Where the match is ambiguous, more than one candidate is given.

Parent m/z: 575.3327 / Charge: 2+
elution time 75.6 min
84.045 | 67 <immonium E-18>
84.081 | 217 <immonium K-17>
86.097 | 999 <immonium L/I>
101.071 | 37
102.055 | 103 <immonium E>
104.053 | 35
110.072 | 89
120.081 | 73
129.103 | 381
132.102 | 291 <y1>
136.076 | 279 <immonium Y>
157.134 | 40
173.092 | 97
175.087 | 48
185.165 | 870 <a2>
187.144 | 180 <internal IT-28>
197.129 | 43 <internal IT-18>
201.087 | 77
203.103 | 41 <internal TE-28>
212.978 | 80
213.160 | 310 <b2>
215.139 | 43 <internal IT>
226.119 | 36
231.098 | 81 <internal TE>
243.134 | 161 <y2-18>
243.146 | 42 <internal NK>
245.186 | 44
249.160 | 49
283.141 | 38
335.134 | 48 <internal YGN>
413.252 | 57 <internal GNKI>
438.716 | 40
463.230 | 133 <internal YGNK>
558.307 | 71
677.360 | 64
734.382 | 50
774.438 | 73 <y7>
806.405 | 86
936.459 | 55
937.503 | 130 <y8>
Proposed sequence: VLYGNKITEL
Chance of being right: 45%
Lower-ranked matches: VLYGNKITEI (45%)
Neutral mass: 1148.651 Da

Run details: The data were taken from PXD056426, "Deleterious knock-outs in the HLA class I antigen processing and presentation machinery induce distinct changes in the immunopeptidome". The origin of the sample is Homo sapiens. Experimental condition: strain: HAP1; material: cultured cells; extract: HLA class I immunopeptides (W6/32 immunoprecipitation). Enzyme: none (no digestion step). MS instrument: Q Exactive HF | fragmentation: HCD.